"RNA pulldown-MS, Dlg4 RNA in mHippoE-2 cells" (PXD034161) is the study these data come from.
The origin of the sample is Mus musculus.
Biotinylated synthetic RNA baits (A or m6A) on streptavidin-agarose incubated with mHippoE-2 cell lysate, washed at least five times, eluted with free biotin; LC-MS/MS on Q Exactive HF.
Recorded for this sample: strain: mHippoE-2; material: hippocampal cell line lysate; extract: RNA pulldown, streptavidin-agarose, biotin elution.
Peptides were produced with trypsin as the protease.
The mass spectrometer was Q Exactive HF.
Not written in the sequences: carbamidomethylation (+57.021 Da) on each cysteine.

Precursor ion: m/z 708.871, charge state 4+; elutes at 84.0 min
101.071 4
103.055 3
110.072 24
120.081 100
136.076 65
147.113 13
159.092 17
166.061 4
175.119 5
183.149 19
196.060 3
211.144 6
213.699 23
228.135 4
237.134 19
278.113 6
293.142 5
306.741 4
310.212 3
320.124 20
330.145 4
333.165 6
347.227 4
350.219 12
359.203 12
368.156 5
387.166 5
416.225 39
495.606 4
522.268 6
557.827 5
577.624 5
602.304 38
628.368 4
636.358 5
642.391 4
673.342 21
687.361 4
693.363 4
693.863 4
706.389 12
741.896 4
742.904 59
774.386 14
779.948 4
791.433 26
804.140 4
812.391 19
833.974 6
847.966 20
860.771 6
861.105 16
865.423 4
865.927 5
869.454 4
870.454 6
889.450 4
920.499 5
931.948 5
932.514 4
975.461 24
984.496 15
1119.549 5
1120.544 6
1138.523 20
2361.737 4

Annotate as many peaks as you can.
immonium Q (101.071); immonium H (110.072); immonium F (120.081); immonium Y (136.076); immonium W (159.092); y1 (175.119); internal PI-CO (183.149); internal PI (211.144); internal LN (228.135); b2 (237.134); internal YN (278.113); y5-NH3++ (293.142); b3 (350.219); y3 (359.203); y4 (416.225); b13+++ (495.606); y5 (602.304); b11++ (628.368); y6 (673.342); b13++ (742.904); y7 (774.386); b14++ (791.433); b15++ (847.966); b16-H2O++ (920.499); b8 (932.514); y9 (975.461); y10 (1138.523)

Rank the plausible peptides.
VHLQFLGHPILNDPIYNSTAWGPSR
Probability correct: 99%
Probably co-isolated: GDFLNYALSLM[+15.9949]R, 2+, precursor 708.35. Ions: b3 (320.124); y4 (522.268); y6 (706.389); y7 (869.454)